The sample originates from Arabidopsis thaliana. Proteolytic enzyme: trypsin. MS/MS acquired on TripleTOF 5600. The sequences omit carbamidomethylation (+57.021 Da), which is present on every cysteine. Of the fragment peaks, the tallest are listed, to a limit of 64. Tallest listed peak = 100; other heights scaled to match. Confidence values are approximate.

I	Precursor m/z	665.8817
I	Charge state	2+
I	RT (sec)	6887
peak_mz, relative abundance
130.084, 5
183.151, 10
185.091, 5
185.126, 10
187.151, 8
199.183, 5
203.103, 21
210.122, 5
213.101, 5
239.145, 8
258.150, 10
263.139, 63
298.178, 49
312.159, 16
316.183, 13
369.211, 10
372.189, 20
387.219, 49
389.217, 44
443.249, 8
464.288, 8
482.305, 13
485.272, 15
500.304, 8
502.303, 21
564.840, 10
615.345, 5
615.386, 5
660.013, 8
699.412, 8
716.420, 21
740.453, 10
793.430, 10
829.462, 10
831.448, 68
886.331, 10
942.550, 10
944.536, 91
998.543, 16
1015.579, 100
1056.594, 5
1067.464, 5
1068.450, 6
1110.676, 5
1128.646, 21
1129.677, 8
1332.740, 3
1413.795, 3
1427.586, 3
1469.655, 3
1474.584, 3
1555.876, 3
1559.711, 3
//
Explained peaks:
389.22  y3 +NQK
502.30  y4 +L
615.39  y5 +I
716.42  y6 +T
831.45  y7 +D
944.54  y8 +I
1015.58  y9 +A
1128.65  y10 +I
564.84  y10^2+
203.10  b2 +TT
316.18  b3 +I
387.22  b4 +A
500.30  b5 +I
615.35  b6 +D
829.46  b8 +TI
942.55  b9 +L
1056.59  b10 +N
130.08  y1-17
372.19  y3-17
485.27  y4-17
699.41  y6-17
998.54  y9-17
185.09  b2-18
298.18  b3-18
369.21  b4-18
482.31  b5-18
185.13  internal IA
443.25  internal IDTI
Candidate: TTIAIDTILNQK [high, 99%]
Elemental formula: C58H103N15O20; Calculated monoisotopic mass: 1329.7504 Da; Precursor mass error: -1.2 ppm; Explained intensity: 75%; Backbone bonds with an ion: 9 of 11; Observed mass: 1329.749 Da